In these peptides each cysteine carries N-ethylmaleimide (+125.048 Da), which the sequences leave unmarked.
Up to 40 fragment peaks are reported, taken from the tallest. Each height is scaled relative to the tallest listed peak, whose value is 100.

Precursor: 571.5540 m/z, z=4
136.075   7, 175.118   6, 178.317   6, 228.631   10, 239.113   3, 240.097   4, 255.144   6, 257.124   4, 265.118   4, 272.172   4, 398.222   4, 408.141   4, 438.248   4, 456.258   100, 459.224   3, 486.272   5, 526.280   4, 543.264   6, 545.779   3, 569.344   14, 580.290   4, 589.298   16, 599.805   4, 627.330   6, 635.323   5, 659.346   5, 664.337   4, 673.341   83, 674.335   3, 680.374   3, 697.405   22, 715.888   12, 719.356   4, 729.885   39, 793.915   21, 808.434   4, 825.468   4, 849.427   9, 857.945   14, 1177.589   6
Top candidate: LFHQTPSAHASPAIQQLPSPR (confident)
Theoretical neutral mass: 2282.1920 Da | Precursor error: -2.2 ppm | Backbone bonds with an ion: 12 of 20 | Residues the ladder does not order: L1-H3, P6-A10, P12-A13, P18-S19
Ion assignments: y1+ (175.118), y4++ (228.631), y2-NH3+ (255.144), y2+ (272.172), b3+ (398.222), y4-H2O+ (438.248), y4+ (456.258), b4+ (526.280), b10++ (545.779), y5+ (569.344), b11-H2O++ (580.290), b11++ (589.298), b5+ (627.330), b13-H2O++ (664.337), b13++ (673.341), y6-NH3+ (680.374), y6+ (697.405), b14++ (729.885), b15++ (793.915), y7-NH3+ (808.434), y7+ (825.468), b16-NH3++ (849.427), b16++ (857.945), b11+ (1177.589)

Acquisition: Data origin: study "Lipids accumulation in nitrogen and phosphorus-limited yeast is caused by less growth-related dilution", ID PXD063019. The study covers Yarrowia lipolytica and Rhodotorula toruloides. Recorded for this sample: strain: IFO0880; material: cells; method: label-free data-dependent acquisition, Orbitrap Fusion Lumos. Proteins were subjected to digestion with trypsin. Note that fragmentation was by HCD.